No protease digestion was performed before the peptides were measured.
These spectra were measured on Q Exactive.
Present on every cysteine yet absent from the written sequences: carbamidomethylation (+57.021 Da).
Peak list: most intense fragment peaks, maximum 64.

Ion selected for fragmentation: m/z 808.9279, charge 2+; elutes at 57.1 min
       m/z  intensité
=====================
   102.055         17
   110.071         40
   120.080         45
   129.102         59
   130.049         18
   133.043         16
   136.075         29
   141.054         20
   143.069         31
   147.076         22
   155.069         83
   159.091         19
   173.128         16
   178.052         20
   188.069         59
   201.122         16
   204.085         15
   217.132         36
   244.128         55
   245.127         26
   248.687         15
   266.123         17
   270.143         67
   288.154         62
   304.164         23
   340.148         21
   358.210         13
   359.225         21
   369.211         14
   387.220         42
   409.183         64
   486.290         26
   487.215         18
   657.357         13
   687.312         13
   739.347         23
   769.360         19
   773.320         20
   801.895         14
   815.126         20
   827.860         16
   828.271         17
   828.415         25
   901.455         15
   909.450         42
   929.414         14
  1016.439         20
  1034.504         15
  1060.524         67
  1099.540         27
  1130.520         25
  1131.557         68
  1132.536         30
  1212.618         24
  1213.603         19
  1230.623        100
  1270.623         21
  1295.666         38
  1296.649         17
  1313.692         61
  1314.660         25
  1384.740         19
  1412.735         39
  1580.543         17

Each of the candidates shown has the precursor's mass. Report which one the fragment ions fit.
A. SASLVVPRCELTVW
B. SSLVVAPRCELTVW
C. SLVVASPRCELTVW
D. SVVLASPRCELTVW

Answer: B
Matching b and y ions: 7 for A, 12 for B, 8 for C and 7 for D.

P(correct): 99%
Annotated peaks: 1230.62 -> y(10) | 1131.56 -> y(9) | 1060.52 -> y(8) | 270.14 -> b(3)-H2O | 288.15 -> b(3) | 1313.69 -> b(12) | 387.22 -> b(4) | 1412.74 -> b(13) | 1295.67 -> b(12)-H2O | 1099.54 -> b(10) | 486.29 -> b(5) | 1212.62 -> b(11) | 304.16 -> y(2) | 147.08 -> a(2) | 359.23 -> a(4) | 159.09 -> immonium W | 1213.60 -> y(10)-NH3 | 1296.65 -> b(12)-NH3 | 102.06 -> immonium E | 133.04 -> immonium C(cam) | 369.21 -> b(4)-H2O | 657.36 -> b(12)++